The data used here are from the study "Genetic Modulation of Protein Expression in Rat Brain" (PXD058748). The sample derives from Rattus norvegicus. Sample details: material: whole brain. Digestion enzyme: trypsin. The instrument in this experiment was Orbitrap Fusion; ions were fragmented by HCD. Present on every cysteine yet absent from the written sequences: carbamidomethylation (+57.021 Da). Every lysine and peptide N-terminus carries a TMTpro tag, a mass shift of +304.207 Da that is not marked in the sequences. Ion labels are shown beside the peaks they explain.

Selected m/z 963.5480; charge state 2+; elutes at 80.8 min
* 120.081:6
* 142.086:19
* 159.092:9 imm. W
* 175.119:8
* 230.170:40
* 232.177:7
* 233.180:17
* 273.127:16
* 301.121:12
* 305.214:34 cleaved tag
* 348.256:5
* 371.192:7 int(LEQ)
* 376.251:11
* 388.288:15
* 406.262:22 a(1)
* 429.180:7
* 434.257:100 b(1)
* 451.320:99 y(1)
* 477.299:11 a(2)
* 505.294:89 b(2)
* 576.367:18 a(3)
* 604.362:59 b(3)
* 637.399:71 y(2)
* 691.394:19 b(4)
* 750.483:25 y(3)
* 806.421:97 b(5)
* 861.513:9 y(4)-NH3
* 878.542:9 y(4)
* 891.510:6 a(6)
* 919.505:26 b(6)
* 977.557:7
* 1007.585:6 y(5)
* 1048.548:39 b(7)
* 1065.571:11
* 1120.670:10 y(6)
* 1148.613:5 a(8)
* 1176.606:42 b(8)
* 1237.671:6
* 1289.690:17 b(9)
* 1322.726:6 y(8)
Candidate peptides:
1. EAVSDLEQLWK - 99%
Mods: only the fixed ones | Calculated mass: 1925.0755 Da | Mass error: +3.1 ppm | Bonds covered: 10 of 10 | Neutral mass: 1925.081 Da